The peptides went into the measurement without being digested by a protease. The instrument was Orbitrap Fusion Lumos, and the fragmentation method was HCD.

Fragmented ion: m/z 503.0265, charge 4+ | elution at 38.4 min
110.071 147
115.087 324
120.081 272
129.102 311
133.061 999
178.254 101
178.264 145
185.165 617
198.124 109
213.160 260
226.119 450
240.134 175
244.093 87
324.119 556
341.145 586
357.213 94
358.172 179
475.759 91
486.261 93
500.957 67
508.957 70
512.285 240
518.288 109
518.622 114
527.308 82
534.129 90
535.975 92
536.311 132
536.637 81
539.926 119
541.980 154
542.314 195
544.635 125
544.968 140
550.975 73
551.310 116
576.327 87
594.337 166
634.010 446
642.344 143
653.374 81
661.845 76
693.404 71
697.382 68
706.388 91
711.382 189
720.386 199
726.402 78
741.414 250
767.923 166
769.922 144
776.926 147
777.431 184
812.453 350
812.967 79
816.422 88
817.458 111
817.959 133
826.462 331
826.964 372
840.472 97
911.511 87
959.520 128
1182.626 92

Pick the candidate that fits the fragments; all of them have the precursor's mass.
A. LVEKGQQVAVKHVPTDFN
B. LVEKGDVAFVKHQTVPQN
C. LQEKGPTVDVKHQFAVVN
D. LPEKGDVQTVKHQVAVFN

Best fit: B
How many b and y ions match? 2 for A, 12 for B, 2 for C and 1 for D.

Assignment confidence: very high, 99%
Annotation: 110.071 Imm-H, 120.081 Imm-F, 133.061 y1+, 185.165 a2+, 198.124 int. PQ-CO, 213.160 b2+, 226.119 int. PQ, 244.093 y2-NH3+, 341.145 y3-NH3+, 357.213 int. VEK, 358.172 y3+, 518.288 b14+++, 518.622 b14+++ isotope, 551.310 b15+++, 642.344 b6+, 653.374 b12-H2O++, 726.402 b13++, 741.414 b7+, 767.923 b14-H2O++, 776.926 b14++, 777.431 b14++ isotope, 812.453 b8+, 817.458 b15-H2O++, 817.959 b15-H2O++ isotope, 826.462 b15++, 826.964 b15++ isotope, 959.520 b9+